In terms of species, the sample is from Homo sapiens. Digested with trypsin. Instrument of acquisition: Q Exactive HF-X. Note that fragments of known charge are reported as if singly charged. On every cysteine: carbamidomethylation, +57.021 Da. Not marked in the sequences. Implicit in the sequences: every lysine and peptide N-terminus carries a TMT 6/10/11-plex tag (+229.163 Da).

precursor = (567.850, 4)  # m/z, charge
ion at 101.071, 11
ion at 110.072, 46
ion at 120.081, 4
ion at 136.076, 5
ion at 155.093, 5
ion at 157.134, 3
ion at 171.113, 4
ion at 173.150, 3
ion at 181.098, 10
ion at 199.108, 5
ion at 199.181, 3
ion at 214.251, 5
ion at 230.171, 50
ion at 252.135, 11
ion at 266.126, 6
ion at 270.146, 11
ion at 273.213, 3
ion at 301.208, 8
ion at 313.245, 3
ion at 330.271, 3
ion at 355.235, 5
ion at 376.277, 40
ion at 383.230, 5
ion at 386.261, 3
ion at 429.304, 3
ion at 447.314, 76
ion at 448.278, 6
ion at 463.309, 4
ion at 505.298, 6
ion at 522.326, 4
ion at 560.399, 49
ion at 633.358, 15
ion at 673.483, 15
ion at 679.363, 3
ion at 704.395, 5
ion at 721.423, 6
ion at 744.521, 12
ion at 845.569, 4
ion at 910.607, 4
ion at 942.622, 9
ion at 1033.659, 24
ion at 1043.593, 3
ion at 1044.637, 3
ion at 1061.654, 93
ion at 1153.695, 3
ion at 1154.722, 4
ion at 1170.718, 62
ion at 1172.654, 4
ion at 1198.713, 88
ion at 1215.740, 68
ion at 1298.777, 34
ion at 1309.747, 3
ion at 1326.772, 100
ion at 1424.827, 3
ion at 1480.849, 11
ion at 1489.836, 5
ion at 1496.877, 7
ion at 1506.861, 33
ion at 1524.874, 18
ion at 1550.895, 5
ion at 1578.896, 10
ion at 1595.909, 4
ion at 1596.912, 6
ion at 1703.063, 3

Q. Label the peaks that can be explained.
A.
ion	m/z
y1	376.277
y2	447.314
y3	560.399
y4	673.483
y5	744.521
y6	845.569
y7	942.622
b1	301.208
b2	448.278
b3	505.298
b4	633.358
b5	704.395
b6	1061.654
b7	1198.713
b8	1326.772
b10	1524.874
b11	1595.909
y2-18	429.304
b8-17	1309.747
b10-18	1506.861
b11-17	1578.896
a1	273.213
a6	1033.659
a7	1170.718
a8	1298.777
a10	1496.877
int(PT-28)	171.113
int(PT-18)	181.098
int(PT)	199.108
int(PTA-18)	252.135
int(HQ)	266.126
int(PTA)	270.146
int(PTAI)	383.230
Q immonium	101.071
H immonium	110.072
F immonium	120.081
tag ion	230.171
b11 isotope	1596.912

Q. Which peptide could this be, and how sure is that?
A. AFGQAKHQPTAIIAK
Estimated confidence: 0.99

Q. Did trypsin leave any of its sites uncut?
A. 1, after K6.

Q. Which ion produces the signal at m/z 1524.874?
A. m/z 1524.874 is labelled b10, which refers to the first 10 residues (AFGQAKHQPT), charge 1+.

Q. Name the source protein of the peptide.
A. Transketolase (TKT, P29401), residues 227 to 241.